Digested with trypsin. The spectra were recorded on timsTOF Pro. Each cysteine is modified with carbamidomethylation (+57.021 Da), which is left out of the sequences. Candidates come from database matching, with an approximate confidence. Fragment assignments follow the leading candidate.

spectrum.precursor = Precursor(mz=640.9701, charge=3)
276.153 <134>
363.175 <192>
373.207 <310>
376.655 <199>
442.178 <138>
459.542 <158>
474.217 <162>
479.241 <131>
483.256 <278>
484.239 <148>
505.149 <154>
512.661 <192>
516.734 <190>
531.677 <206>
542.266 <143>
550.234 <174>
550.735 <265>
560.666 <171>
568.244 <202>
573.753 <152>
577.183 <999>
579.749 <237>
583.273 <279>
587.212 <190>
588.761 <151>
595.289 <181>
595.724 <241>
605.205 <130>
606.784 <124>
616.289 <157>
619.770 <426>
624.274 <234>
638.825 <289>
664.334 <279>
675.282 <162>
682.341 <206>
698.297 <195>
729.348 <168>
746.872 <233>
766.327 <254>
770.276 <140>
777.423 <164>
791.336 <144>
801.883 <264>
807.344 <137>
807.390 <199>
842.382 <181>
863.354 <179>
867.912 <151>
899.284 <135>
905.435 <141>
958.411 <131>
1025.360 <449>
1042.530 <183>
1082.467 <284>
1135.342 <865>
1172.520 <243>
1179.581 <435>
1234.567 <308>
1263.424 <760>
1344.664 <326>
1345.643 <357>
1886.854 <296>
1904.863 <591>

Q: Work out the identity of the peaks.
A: 276.153 [y(2) +EK], 373.207 [y(3) +P], 664.334 [y(5) +YQ], 777.423 [y(6) +I], 1042.530 [y(8) +QH], 1179.581 [y(9) +H], 638.825 [y(10)^2+ +P], 682.341 [y(11)^2+ +S], 867.912 [y(14)^2+ +DQQ], 483.256 [y(4)-H2O], 484.239 [y(4)-NH3], 801.883 [y(13)-NH3^2+], 766.327 [b(12)-NH3^2+], 363.175 [internal-PHQ]

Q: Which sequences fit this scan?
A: WDQQSPHQHIYQPEK
Match probability: 99%

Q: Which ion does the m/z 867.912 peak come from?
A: For m/z 867.912, the assignment is y(14)^2+: the last 14 residues (DQQSPHQHIYQPEK), charge 2+.